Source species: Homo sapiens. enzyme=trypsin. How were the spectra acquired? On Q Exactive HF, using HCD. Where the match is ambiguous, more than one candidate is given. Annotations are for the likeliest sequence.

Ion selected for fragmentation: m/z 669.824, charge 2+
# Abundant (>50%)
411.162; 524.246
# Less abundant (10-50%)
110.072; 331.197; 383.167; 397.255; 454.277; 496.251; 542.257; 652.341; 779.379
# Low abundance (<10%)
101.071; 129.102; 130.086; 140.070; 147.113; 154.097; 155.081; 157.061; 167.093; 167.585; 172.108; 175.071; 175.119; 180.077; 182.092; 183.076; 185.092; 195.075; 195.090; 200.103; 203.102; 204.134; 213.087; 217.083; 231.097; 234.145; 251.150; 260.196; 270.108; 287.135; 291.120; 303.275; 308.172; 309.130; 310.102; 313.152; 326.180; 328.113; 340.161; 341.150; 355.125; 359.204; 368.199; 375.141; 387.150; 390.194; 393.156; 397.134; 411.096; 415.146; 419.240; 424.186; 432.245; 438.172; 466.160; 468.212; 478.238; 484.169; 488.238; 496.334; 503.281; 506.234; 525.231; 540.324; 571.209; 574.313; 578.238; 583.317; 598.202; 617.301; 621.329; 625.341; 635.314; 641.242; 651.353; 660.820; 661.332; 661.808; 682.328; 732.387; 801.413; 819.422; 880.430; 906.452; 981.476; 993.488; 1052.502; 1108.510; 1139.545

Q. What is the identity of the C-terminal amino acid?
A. The residue is arginine (R).

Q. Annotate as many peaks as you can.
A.
y1	175.119
y3	359.204
y6	682.328
y7	779.379
y7 2+	390.194
y8	880.430
y9	981.476
y11	1139.545
b2	200.103
b3	287.135
b2-H2O	182.092
b2-NH3	183.076
b3-NH3	270.108
b4-H2O	340.161
b6-H2O	542.257
b11-H2O 2+	525.231
a1	101.071
a2	172.108
prec-H2O 2+	660.820
immonium H	110.072

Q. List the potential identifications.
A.
1. QASATTPGHESPR: 99%
Probable second peptide in the scan: ETDSSSASAATPSK, 2+, precursor 669.80. Ions: y1 147.113, b2 231.097, y2 234.145, y3 331.197, y4 432.245, y5 503.281, y8 732.387, y9 819.422, y10 906.452, y11 993.488, y12 1108.510